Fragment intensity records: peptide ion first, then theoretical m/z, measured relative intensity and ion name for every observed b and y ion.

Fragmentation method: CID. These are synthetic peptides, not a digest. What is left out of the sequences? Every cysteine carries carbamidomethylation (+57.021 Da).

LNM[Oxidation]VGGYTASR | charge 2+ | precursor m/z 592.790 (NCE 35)
mass=175.119 | y=3 | id=y1; mass=228.134 | y=8 | id=b2; mass=262.151 | y=7 | id=y2;
mass=333.188 | y=6 | id=y3; mass=375.170 | y=24 | id=b3; mass=434.236 | y=18 | id=y4;
mass=474.238 | y=21 | id=b4; mass=479.227 | y=25 | id=y9^2; mass=531.260 | y=6 | id=b5;
mass=536.248 | y=15 | id=y10^2; mass=597.299 | y=2 | id=y5; mass=654.321 | y=22 | id=y6;
mass=711.342 | y=100 | id=y7; mass=751.344 | y=4 | id=b7; mass=810.410 | y=46 | id=y8;
mass=852.392 | y=2 | id=b8; mass=923.429 | y=3 | id=b9; mass=957.446 | y=20 | id=y9;
mass=1010.461 | y=4 | id=b10

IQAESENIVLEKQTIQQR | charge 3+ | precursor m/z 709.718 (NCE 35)
mass=242.150 | y=6 | id=b2; mass=313.187 | y=1 | id=b3; mass=677.864 | y=1 | id=b12^2;
mass=678.404 | y=2 | id=y11^2; mass=735.425 | y=1 | id=y12^2; mass=799.947 | y=2 | id=y13^2;
mass=843.463 | y=9 | id=y14^2; mass=907.984 | y=13 | id=y15^2; mass=943.503 | y=100 | id=y16^2;
mass=1007.532 | y=3 | id=y17^2

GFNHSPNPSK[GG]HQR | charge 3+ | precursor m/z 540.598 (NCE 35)
mass=175.119 | y=3 | id=y1; mass=205.097 | y=6 | id=b2; mass=220.622 | y=4 | id=y3^2;
mass=303.178 | y=17 | id=y2; mass=341.691 | y=5 | id=y4^2; mass=377.667 | y=4 | id=b7^2;
mass=385.207 | y=2 | id=y5^2; mass=426.193 | y=7 | id=b8^2; mass=433.733 | y=100 | id=y6^2;
mass=440.236 | y=31 | id=y3; mass=456.199 | y=10 | id=b4; mass=469.709 | y=4 | id=b9^2;
mass=490.755 | y=13 | id=y7^2; mass=543.231 | y=1 | id=b5; mass=582.797 | y=55 | id=y9^2;
mass=590.778 | y=5 | id=b10^2; mass=640.284 | y=5 | id=b6; mass=651.327 | y=25 | id=y10^2;
mass=659.308 | y=15 | id=b11^2; mass=682.374 | y=25 | id=y4; mass=708.348 | y=24 | id=y11^2;
mass=723.337 | y=9 | id=b12^2; mass=754.327 | y=28 | id=b7; mass=769.406 | y=9 | id=y5;
mass=866.459 | y=19 | id=y6; mass=1077.555 | y=2 | id=y8; mass=1180.549 | y=1 | id=b10

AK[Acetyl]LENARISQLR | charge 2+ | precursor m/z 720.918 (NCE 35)
mass=242.150 | y=30 | id=b2; mass=288.203 | y=7 | id=y2; mass=355.234 | y=20 | id=b3;
mass=386.743 | y=5 | id=y6^2; mass=413.233 | y=6 | id=b7^2; mass=416.262 | y=9 | id=y3;
mass=422.262 | y=6 | id=y7^2; mass=469.775 | y=5 | id=b8^2; mass=479.283 | y=100 | id=y8^2;
mass=484.277 | y=7 | id=b4; mass=503.294 | y=44 | id=y4; mass=513.291 | y=3 | id=b9^2;
mass=543.804 | y=7 | id=y9^2; mass=577.320 | y=8 | id=b10^2; mass=598.320 | y=9 | id=b5;
mass=600.346 | y=18 | id=y10^2; mass=616.378 | y=51 | id=y5; mass=633.862 | y=7 | id=b11^2;
mass=669.357 | y=12 | id=b6; mass=685.399 | y=14 | id=y11^2; mass=772.479 | y=3 | id=y6;
mass=825.458 | y=34 | id=b7; mass=843.516 | y=6 | id=y7; mass=938.542 | y=15 | id=b8;
mass=957.559 | y=3 | id=y8; mass=1025.574 | y=22 | id=b9; mass=1086.601 | y=3 | id=y9;
mass=1153.632 | y=32 | id=b10; mass=1199.686 | y=3 | id=y10; mass=1266.716 | y=72 | id=b11

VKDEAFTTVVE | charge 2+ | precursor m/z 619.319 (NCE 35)
mass=247.129 | y=38 | id=y2; mass=346.197 | y=6 | id=y3; mass=447.245 | y=9 | id=y4;
mass=472.240 | y=9 | id=b4; mass=496.258 | y=28 | id=b9^2; mass=543.277 | y=19 | id=b5;
mass=545.793 | y=34 | id=b10^2; mass=548.293 | y=41 | id=y5; mass=569.785 | y=3 | id=y10^2;
mass=690.346 | y=56 | id=b6; mass=695.361 | y=16 | id=y6; mass=766.398 | y=3 | id=y7;
mass=791.393 | y=28 | id=b7; mass=892.441 | y=16 | id=b8; mass=991.509 | y=100 | id=b9;
mass=1010.468 | y=3 | id=y9; mass=1090.578 | y=50 | id=b10

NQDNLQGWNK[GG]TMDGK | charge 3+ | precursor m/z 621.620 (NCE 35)
mass=204.134 | y=5 | id=y2; mass=225.604 | y=5 | id=y4^2; mass=243.109 | y=8 | id=b2;
mass=319.161 | y=3 | id=y3; mass=358.136 | y=3 | id=b3; mass=397.197 | y=3 | id=y6^2;
mass=450.202 | y=4 | id=y4; mass=454.219 | y=9 | id=y7^2; mass=472.179 | y=3 | id=b4;
mass=547.258 | y=6 | id=y8^2; mass=551.249 | y=15 | id=y5; mass=575.769 | y=16 | id=y9^2;
mass=585.263 | y=8 | id=b5; mass=639.798 | y=3 | id=y10^2; mass=656.805 | y=1 | id=b10^2;
mass=696.340 | y=12 | id=y11^2; mass=707.329 | y=2 | id=b11^2; mass=713.321 | y=3 | id=b6;
mass=753.362 | y=19 | id=y12^2; mass=770.343 | y=1 | id=b7; mass=772.849 | y=2 | id=b12^2;
mass=793.387 | y=5 | id=y6; mass=810.875 | y=100 | id=y13^2; mass=830.363 | y=12 | id=b13^2;
mass=858.873 | y=1 | id=b14^2; mass=874.905 | y=3 | id=y14^2; mass=907.430 | y=4 | id=y7;
mass=956.422 | y=1 | id=b8; mass=1150.531 | y=3 | id=y9

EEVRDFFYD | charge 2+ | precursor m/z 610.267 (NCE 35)
mass=259.092 | y=3 | id=b2; mass=297.108 | y=62 | id=y2; mass=358.161 | y=2 | id=b3;
mass=388.682 | y=2 | id=b6^2; mass=444.177 | y=16 | id=y3; mass=462.217 | y=7 | id=b7^2;
mass=481.224 | y=7 | id=y7^2; mass=514.262 | y=10 | id=b4; mass=543.748 | y=100 | id=b8^2;
mass=591.245 | y=13 | id=y4; mass=629.289 | y=7 | id=b5; mass=706.272 | y=3 | id=y5;
mass=776.357 | y=23 | id=b6; mass=862.373 | y=15 | id=y6; mass=923.426 | y=82 | id=b7;
mass=961.441 | y=11 | id=y7; mass=1086.489 | y=8 | id=b8

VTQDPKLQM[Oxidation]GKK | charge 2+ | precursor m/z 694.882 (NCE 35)
mass=332.229 | y=2 | id=y3; mass=444.209 | y=28 | id=b4; mass=473.281 | y=23 | id=y8^2;
mass=479.265 | y=2 | id=y4; mass=530.795 | y=2 | id=y9^2; mass=594.824 | y=5 | id=y10^2;
mass=607.323 | y=5 | id=y5; mass=621.829 | y=14 | id=b11^2; mass=645.348 | y=21 | id=y11^2;
mass=669.357 | y=5 | id=b6; mass=720.407 | y=7 | id=y6; mass=782.441 | y=5 | id=b7;
mass=910.499 | y=5 | id=b8; mass=945.555 | y=100 | id=y8; mass=1057.535 | y=5 | id=b9;
mass=1060.582 | y=7 | id=y9; mass=1114.556 | y=5 | id=b10; mass=1242.651 | y=7 | id=b11

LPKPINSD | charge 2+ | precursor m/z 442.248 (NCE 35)
mass=134.045 | y=2 | id=y1; mass=211.144 | y=7 | id=b2; mass=221.077 | y=15 | id=y2;
mass=332.213 | y=1 | id=b6^2; mass=335.120 | y=4 | id=y3; mass=339.239 | y=9 | id=b3;
mass=375.729 | y=19 | id=b7^2; mass=385.706 | y=100 | id=y7^2; mass=436.292 | y=6 | id=b4;
mass=545.257 | y=11 | id=y5; mass=549.376 | y=8 | id=b5; mass=663.419 | y=18 | id=b6;
mass=673.352 | y=21 | id=y6; mass=750.451 | y=3 | id=b7; mass=770.404 | y=24 | id=y7

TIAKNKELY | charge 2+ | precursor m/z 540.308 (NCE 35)
mass=182.081 | y=21 | id=y1; mass=215.139 | y=38 | id=b2; mass=276.655 | y=27 | id=y4^2;
mass=286.176 | y=6 | id=b3; mass=295.165 | y=17 | id=y2; mass=328.708 | y=1 | id=b6^2;
mass=393.229 | y=5 | id=b7^2; mass=397.724 | y=11 | id=y6^2; mass=414.271 | y=5 | id=b4;
mass=424.208 | y=5 | id=y3; mass=433.243 | y=89 | id=y7^2; mass=449.771 | y=70 | id=b8^2;
mass=489.785 | y=15 | id=y8^2; mass=528.314 | y=5 | id=b5; mass=552.303 | y=5 | id=y4;
mass=656.409 | y=11 | id=b6; mass=666.346 | y=29 | id=y5; mass=785.452 | y=18 | id=b7;
mass=794.441 | y=22 | id=y6; mass=865.478 | y=100 | id=y7; mass=898.536 | y=21 | id=b8